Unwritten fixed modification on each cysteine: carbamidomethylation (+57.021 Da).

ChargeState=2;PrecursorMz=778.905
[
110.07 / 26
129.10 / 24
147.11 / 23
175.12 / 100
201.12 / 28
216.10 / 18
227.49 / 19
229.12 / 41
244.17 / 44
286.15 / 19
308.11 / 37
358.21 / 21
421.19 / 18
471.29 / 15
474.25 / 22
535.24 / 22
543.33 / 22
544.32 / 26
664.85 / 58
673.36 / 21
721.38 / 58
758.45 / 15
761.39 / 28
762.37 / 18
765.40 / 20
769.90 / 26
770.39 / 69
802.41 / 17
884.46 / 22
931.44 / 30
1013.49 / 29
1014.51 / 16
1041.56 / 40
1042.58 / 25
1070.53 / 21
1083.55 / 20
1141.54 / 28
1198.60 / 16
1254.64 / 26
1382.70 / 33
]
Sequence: VELQREEEQLQR (confidence 99%)
Theoretical neutral mass: 1555.7954 Da
Explained intensity: 53%
Bonds covered: 8 of 11
Protein match: Trichohyalin (TCHH, A0A3Q1LZM5)
Protein positions: 563-574
Measured neutral mass: 1555.795 Da
Residues whose order the peaks leave open: V1-E2, L3-R5
Peak assignments:
  175.12 y1
  544.32 y4
  673.36 y5
  802.41 y6
  931.44 y7
  664.85 y10++
  229.12 b2
  884.46 b7
  1013.49 b8
  1141.54 b9
  1254.64 b10
  1382.70 b11
  286.15 y2-NH3
  1070.53 y8-NH3
  1198.60 y9-NH3
  201.12 a2
  769.90 precursor-H2O++
  770.39 precursor-NH3++

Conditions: organism=Bos taurus. Sample details: strain: Holstein; material: rumen epithelium. Enzyme: trypsin. The measurements used Q Exactive HF as the mass spectrometer and HCD for fragmentation.